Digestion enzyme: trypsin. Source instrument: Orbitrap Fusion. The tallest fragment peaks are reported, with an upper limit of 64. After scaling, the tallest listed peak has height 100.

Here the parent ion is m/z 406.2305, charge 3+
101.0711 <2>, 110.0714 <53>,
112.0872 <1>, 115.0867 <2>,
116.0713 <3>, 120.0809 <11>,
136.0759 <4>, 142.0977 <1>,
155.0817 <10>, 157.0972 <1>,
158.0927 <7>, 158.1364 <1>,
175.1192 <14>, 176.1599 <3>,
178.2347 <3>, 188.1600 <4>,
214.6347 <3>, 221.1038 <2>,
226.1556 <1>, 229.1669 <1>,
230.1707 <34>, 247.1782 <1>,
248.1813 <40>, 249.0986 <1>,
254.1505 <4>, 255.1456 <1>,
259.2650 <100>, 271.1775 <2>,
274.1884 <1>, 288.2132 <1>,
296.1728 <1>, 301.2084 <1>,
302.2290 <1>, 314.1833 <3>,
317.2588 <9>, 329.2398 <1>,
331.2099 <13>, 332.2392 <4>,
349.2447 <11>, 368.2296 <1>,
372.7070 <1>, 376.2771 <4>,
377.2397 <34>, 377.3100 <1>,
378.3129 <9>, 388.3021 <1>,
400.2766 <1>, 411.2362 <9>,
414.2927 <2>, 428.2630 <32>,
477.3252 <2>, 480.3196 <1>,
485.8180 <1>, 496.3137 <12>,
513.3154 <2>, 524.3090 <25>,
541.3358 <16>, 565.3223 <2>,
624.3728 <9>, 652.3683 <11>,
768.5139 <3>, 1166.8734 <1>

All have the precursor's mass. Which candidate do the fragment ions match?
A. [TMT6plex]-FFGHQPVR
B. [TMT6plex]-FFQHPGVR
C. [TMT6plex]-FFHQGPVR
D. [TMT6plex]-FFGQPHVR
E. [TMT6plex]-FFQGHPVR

B. b and y ions with a match: 4 for A, 9 for B, 6 for C, 4 for D and 6 for E.

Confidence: 0.99
Peak labels: 175.1192 -> y1+ +R; 274.1884 -> y2+ +V; 331.2099 -> y3+ +G; 428.2630 -> y4+ +P; 214.6347 -> y4++; 565.3223 -> y5+ +H; 377.2397 -> b1+ +[TMT6plex]-F; 524.3090 -> b2+ +F; 652.3683 -> b3+ +Q; 158.0927 -> y1-NH3+; 314.1833 -> y3-NH3+; 411.2362 -> y4-NH3+; 349.2447 -> a1+; 496.3137 -> a2+; 624.3728 -> a3+; 155.0817 -> internal PG; 157.0972 -> internal GV; 254.1505 -> internal PGV; 101.0711 -> imm Q; 110.0714 -> imm H; 112.0872 -> imm R-NH3; 120.0809 -> imm F; 230.1707 -> whole tag